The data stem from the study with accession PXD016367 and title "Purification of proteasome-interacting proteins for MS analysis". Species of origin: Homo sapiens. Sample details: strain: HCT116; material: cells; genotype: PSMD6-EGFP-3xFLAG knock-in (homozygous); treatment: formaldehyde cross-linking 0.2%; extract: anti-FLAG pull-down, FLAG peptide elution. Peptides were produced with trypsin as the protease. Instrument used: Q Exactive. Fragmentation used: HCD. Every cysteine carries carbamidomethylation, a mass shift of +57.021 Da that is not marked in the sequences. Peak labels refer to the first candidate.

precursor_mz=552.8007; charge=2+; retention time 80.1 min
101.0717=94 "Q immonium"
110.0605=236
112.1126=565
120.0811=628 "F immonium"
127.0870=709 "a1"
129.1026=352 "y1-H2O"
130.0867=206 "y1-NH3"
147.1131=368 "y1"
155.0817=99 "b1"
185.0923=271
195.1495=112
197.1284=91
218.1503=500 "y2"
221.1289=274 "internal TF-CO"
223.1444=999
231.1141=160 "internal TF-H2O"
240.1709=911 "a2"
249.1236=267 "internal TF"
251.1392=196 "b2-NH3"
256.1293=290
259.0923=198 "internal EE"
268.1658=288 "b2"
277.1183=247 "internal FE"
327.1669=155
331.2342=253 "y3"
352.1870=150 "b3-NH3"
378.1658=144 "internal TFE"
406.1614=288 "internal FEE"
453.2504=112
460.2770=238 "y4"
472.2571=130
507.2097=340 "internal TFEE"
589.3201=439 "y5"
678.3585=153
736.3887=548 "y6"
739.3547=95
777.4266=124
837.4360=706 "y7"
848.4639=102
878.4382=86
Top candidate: [Delta:H(2)C(2)]-QLTFEEIAK
Match confidence: 80%
Not ruled out: other (prob. 20%)
Observed mass: 1103.587 Da